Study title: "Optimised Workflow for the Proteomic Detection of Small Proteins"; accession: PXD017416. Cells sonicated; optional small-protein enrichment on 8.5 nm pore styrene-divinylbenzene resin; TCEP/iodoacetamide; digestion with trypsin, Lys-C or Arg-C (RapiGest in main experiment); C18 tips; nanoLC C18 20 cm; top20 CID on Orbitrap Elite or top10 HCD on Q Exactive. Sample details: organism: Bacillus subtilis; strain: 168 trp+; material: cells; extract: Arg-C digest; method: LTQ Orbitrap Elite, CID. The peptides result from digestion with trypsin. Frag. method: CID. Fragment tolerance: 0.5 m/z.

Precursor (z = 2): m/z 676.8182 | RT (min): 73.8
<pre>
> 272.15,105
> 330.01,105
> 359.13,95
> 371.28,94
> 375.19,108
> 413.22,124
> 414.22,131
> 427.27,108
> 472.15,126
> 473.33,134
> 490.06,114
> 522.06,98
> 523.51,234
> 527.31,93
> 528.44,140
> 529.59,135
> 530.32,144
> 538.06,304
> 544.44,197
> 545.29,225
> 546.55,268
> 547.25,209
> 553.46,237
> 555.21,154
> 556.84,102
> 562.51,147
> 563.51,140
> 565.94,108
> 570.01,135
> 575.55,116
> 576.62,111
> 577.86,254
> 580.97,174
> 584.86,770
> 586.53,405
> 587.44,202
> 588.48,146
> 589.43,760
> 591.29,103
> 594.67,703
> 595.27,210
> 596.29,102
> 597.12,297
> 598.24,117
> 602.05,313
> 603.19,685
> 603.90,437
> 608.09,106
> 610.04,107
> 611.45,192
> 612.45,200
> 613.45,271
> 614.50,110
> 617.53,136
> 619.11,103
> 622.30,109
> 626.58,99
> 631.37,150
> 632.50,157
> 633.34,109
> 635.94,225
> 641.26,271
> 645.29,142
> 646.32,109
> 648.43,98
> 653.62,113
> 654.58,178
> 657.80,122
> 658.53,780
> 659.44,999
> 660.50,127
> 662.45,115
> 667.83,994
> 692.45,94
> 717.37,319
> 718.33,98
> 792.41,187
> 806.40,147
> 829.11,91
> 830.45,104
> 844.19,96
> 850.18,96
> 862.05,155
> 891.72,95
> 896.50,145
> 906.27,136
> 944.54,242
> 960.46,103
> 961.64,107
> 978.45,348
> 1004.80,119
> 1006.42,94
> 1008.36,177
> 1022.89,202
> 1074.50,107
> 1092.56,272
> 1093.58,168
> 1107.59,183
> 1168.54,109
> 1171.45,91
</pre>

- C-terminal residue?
  E = glutamate.

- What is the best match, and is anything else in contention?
  MNYNIRGENIE - high, 99%

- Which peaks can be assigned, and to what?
  375.19 = y3 | 611.45 = y10²⁺ | 667.83 = p-H2O²⁺ | 717.37 = y6 | 718.33 = y6 iso1 | 792.41 = b6 | 830.45 = y7 | 944.54 = y8 | 960.46 = b8-H2O | 978.45 = b8 | 1074.50 = b9-H2O | 1092.56 = b9 | 1093.58 = b9 iso1 | 1107.59 = y9

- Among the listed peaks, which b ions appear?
  b6, b8 and b9.

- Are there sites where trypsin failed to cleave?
  1, on the C-terminal side of R6.

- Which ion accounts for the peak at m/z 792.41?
  What appears at m/z 792.41 is b6, namely the first 6 residues (MNYNIR), charge 1+.

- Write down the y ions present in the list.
  y3, y6, y7, y8, y9 and y10.